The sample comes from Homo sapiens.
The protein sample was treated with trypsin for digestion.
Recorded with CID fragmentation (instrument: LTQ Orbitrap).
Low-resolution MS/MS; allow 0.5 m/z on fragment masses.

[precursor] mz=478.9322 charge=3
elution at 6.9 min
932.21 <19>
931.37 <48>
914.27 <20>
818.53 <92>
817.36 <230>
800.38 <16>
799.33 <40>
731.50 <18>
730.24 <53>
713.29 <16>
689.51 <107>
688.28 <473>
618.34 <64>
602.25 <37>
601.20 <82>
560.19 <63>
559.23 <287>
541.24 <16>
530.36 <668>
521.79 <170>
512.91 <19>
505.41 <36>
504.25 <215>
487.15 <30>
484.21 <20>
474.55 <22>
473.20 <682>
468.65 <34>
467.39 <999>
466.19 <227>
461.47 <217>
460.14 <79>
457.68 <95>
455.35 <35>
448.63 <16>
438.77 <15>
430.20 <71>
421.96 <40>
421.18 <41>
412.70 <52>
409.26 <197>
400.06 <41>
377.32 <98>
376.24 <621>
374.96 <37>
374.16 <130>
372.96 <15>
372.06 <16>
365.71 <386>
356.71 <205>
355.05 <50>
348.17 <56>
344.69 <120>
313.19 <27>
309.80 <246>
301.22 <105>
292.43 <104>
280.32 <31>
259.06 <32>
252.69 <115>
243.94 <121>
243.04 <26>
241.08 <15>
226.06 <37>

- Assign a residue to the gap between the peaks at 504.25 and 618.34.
  Here the gap is 114.09, a match for asparagine (N) with its residue mass of 114.04.

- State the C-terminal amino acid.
  Lysine (K)

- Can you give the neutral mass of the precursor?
  Using (m/z − 1.00728) × 3, the mass is 1433.775 Da.

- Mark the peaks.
  m/z 252.69: y2++
m/z 309.80: y3++
m/z 344.69: b4++
m/z 374.16: y4++
m/z 376.24: y1
m/z 377.32: y1 13C
m/z 409.26: b5++
m/z 457.68: b6-H2O++ or b6-NH3++
m/z 460.14: b2
m/z 466.19: b6++
m/z 473.20: prec-H2O+++
m/z 504.25: y2
m/z 505.41: y2 13C
m/z 530.36: b7++
m/z 559.23: b3
m/z 560.19: b3 13C
m/z 601.20: y3-NH3
m/z 602.25: y3-NH3 13C
m/z 618.34: y3
m/z 688.28: b4
m/z 799.33: b5-H2O
m/z 800.38: b5-H2O 13C
m/z 817.36: b5
m/z 818.53: b5 13C
m/z 931.37: b6
m/z 932.21: b6 13C

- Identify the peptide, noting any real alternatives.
  (+229.16)-TEVEENQK(+229.16)
Confidence: 0.99

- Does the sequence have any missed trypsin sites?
  Zero.

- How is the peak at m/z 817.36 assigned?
  m/z 817.36: b5, the first 5 residues (TEVEE), charge 1+.